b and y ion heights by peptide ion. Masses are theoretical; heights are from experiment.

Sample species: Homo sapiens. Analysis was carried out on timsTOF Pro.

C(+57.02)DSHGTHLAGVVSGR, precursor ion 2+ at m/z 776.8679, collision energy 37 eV
319.17:54 y3
363.10:100 b3
418.24:56 y4
500.16:82 b4
517.31:21 y5
557.18:59 b5
574.33:69 y6
645.37:72 y7
658.22:29 b6
758.45:72 y8
795.28:63 b7
895.51:79 y9
908.37:53 b8
979.41:56 b9
996.56:20 y10
1053.58:43 y11
1234.56:11 b12
1277.67:22 y13

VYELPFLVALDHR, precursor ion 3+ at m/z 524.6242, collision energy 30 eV
263.14:39 b2
312.18:100 y2
355.70:22 y6++
392.18:28 b3
427.20:23 y3
485.78:22 y8++
505.27:18 b4
534.30:23 y9++
540.29:12 y4
590.85:7 y10++
602.32:10 b5
611.33:89 y5
710.39:16 y6
749.39:9 b6
823.48:59 y7
862.47:13 b7
970.55:8 y8
1067.60:21 y9

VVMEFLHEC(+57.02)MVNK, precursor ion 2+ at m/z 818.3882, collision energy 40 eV
199.14:48 b2
261.16:96 y2
360.22:40 y3
459.23:57 b4
491.26:100 y4
606.30:45 b5
651.30:55 y5
719.38:26 b6
780.34:35 y6
856.44:68 b7
917.40:45 y7
985.48:22 b8
1030.48:13 y8
1145.51:9 b9
1177.55:30 y9
1276.55:11 b10
1306.59:20 y10
1375.62:21 b11
1437.63:40 y11

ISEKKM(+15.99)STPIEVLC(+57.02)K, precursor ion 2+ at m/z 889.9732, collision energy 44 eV
201.12:79 b2
420.23:13 y3
519.30:69 y4
648.34:100 y5
1018.52:12 b9
1131.61:46 b10
1260.65:64 b11
1578.82:40 y13

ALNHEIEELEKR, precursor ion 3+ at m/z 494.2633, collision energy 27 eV
273.17:36 y4++
299.17:20 b3
303.21:28 y2
402.22:24 y6++
432.26:18 y3
436.23:37 b4
468.72:29 b8++
523.28:34 y8++
545.34:36 y4
565.27:19 b5
591.81:42 y9++
648.83:42 y10++
674.38:100 y5
678.36:38 b6
705.37:19 y11++
803.43:10 y6
807.40:30 b7
916.51:12 y7
936.44:26 b8
1045.55:25 y8

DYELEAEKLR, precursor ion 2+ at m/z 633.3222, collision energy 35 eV
279.10:23 b2
288.20:22 y2
408.14:50 b3
416.30:36 y3
521.22:24 b4
545.34:23 y4
616.38:100 y5
650.27:13 b5
721.30:13 b6
745.42:85 y6
850.35:7 b7
858.50:36 y7
987.55:38 y8
1091.53:12 b9

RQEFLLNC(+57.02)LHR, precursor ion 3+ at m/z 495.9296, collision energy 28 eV
285.17:9 b2
312.18:25 y2
350.17:13 y5++
414.21:52 b3
425.26:39 y3
463.26:23 y7++
561.28:70 b4
585.29:42 y4
674.36:72 b5
699.34:100 y5
787.45:10 b6
812.42:20 y6
901.49:18 b7
925.50:10 y7